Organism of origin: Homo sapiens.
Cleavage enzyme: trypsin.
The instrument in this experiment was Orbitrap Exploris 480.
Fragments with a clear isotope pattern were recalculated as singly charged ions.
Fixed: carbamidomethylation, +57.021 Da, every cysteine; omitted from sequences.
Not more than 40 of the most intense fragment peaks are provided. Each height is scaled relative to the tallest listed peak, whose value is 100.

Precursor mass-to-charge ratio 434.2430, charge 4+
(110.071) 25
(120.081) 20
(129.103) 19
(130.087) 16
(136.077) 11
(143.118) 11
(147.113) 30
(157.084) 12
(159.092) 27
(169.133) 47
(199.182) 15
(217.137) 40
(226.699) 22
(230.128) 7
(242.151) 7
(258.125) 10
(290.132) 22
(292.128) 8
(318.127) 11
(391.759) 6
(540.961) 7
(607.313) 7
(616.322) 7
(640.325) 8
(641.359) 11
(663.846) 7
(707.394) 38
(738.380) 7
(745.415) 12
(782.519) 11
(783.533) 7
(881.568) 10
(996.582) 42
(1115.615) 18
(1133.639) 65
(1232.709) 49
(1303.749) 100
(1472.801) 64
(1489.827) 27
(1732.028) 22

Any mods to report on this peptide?
The answer is yes: deamidation on N7.

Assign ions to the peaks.
- immonium H, 110.07
- y1-H2O, 129.10
- y1-NH3, 130.09
- y1, 147.11
- immonium W, 159.09
- a2, 217.14
- internal WA-CO, 230.13
- internal WA, 258.13
- internal MW-CO, 290.13
- internal MW, 318.13
- y14³⁺, 540.96
- b6, 738.38
- y13²⁺, 745.42
- y9, 996.58
- y10, 1133.64
- y11, 1232.71
- y12, 1303.75
- y13-NH3, 1472.80
- y13, 1489.83

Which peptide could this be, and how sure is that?
IMWAVHN(deam)GTRPPLIK
Confidence in the match: very likely

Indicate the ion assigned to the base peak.
m/z 1303.749: y12, the last 12 residues (AVHNGTRPPLIK), charge 1+.

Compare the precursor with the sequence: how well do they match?
The computed m/z is 434.2434; the error is therefore -1.0 ppm.

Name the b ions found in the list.
b6.